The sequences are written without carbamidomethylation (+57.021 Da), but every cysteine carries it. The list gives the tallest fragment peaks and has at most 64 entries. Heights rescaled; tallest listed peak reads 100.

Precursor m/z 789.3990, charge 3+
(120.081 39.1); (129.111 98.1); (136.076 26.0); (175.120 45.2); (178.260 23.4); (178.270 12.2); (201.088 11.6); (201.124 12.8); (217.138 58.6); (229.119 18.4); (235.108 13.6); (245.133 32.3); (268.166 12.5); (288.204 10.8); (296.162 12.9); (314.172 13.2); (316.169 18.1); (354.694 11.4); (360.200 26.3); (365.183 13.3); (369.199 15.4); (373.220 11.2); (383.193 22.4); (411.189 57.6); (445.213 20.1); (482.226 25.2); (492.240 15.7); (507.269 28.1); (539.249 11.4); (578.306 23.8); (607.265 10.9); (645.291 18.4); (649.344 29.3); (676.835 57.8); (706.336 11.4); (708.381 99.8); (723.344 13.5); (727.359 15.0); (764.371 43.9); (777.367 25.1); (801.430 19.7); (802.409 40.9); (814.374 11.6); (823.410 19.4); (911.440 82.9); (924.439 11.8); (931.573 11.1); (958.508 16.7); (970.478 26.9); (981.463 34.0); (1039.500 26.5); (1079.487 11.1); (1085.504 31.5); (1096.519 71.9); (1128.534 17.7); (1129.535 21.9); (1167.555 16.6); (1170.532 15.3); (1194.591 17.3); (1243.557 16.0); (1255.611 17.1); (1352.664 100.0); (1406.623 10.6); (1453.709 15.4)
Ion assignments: 120.081 = immonium F | 175.120 = y1 | 201.088 = int AE | 201.124 = int LD-CO | 217.138 = a2 | 229.119 = int LD | 245.133 = b2 | 268.166 = int PGL | 296.162 = int LAE-H2O | 314.172 = int LAE | 316.169 = b3 | 354.694 = y6(2+) | 369.199 = y3 | 383.193 = int PGLD | 445.213 = b4 | 645.291 = int PGLDFD | 676.835 = y12(2+) | 708.381 = y6 | 727.359 = y13(2+) | 823.410 = y7 | 970.478 = y8 | 1085.504 = y9 | 1255.611 = y11 | 1352.664 = y12 | 1453.709 = y13
Top candidate: MLAEINVAATPGLDFDPLEGHR
Match confidence: 0.99
Other candidates: -
Mods: none | Chemical formula: C104H164N28O33S | Error: +0.7 ppm | Backbone bonds with an ion: 12 of 21 | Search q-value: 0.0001 | Source protein: aspartate transaminase (aspB2, Q2K922) | Location: 339-360 | Precursor neutral mass: 2365.175 Da | Stretches of unproven order: M1-L2, I5-A9, G12-L13, P17-E19, G20-H21

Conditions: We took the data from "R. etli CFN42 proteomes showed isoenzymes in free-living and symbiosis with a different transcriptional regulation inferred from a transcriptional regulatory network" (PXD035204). The sample under study is from Rhizobium etli CFN 42. Recorded for this sample: strain: CFN42; material: free-living cells; setting: free-living culture; time: 6 h growth; medium: minimal medium with ammonium chloride and succinate. Cleaved with trypsin. MS2 spectra: HCD, acquired on LTQ.